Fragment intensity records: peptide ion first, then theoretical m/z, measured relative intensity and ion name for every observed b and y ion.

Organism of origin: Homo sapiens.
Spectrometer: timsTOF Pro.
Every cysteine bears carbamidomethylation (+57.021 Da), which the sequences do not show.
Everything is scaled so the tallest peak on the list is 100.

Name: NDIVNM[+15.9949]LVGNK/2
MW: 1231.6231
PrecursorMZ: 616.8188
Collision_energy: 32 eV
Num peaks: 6
417.246 100 y4
530.330 38 y5
677.365 37 y6
791.408 30 y7
890.476 42 y8
915.460 15 b8

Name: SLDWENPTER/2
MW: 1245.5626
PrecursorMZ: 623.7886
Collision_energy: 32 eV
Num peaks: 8
405.209 48 y3
502.230 35 b4
502.262 77 y4
616.305 100 y5
631.272 57 b5
745.348 38 y6
931.427 71 y7
1046.454 77 y8

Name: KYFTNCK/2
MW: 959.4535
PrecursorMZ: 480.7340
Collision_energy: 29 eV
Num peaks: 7
307.143 92 y2
421.186 90 y3
522.234 56 y4
540.282 100 b4
669.302 55 y5
814.355 51 b6
832.366 84 y6

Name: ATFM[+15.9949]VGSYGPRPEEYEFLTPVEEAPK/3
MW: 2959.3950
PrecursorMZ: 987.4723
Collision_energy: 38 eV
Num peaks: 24
244.166 50 y2
467.196 61 b4
565.808 64 y10^2
566.264 58 b5
710.318 18 b7
769.409 70 y7
776.383 47 y13^2
870.457 65 y8
873.381 47 b8
889.430 41 y15^2
915.904 52 b16^2
930.403 39 b9
983.541 36 y9
989.438 92 b17^2
1016.007 91 y17^2
1044.518 100 y18^2
1045.980 81 b18^2
1096.504 43 b19^2
1130.609 40 y10
1169.566 53 y20^2
1198.076 57 y21^2
1247.610 45 y22^2
1259.652 53 y11
1394.662 46 y24^2

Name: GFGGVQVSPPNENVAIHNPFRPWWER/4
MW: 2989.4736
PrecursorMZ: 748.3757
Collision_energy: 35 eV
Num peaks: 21
418.208 42 b5
546.267 55 b6
644.323 61 y9^2
645.336 62 b7
712.852 56 y10^2
732.367 41 b8
769.394 100 y11^2
773.373 25 y5
804.913 35 y12^2
852.429 67 b17^2
854.447 58 y13^2
911.468 50 y14^2
929.474 35 y6
1033.011 74 y16^2
1081.538 55 y17^2
1130.064 61 y18^2
1173.580 25 y19^2
1173.595 35 y8
1223.114 50 y20^2
1453.707 13 b15
1537.781 48 y11

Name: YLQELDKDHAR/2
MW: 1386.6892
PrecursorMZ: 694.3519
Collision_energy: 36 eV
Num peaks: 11
383.215 44 y3
498.242 100 y4
626.337 91 y5
741.364 70 y6
762.367 36 b6
854.448 69 y7
983.490 82 y8
1005.489 69 b8
1111.549 58 y9
1142.548 68 b9
1213.585 91 b10